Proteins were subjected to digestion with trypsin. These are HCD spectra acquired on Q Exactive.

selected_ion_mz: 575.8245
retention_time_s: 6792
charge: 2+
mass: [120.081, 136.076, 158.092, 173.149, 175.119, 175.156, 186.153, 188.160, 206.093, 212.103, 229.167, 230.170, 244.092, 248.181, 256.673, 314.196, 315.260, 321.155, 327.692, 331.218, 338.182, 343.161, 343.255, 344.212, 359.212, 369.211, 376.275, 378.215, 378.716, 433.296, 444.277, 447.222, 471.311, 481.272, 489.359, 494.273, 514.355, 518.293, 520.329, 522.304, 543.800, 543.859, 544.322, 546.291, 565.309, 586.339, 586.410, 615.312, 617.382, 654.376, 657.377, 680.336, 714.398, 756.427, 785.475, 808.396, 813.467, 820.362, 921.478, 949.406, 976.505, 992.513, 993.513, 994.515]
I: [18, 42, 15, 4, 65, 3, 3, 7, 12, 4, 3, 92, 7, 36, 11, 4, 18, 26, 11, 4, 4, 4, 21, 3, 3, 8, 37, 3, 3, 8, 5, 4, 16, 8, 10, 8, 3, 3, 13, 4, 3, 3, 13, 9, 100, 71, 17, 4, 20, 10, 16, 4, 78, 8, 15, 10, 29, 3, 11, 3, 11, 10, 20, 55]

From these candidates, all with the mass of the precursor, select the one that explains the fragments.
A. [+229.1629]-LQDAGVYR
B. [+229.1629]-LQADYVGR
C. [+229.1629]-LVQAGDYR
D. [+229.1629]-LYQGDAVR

A, sequence [+229.1629]-LQDAGVYR.

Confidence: very strong
Ions assigned: 136.076 -> imm. Y, 158.092 -> y1-NH3, 175.119 -> y1, 230.170 -> tag ion, 244.092 -> int(QD), 315.260 -> a1, 321.155 -> y2-NH3, 338.182 -> y2, 343.161 -> int(DAGV), 343.255 -> b1, 471.311 -> b2, 494.273 -> y4, 565.309 -> y5, 586.339 -> b3, 657.377 -> b4, 680.336 -> y6, 714.398 -> b5, 785.475 -> a6, 808.396 -> y7, 813.467 -> b6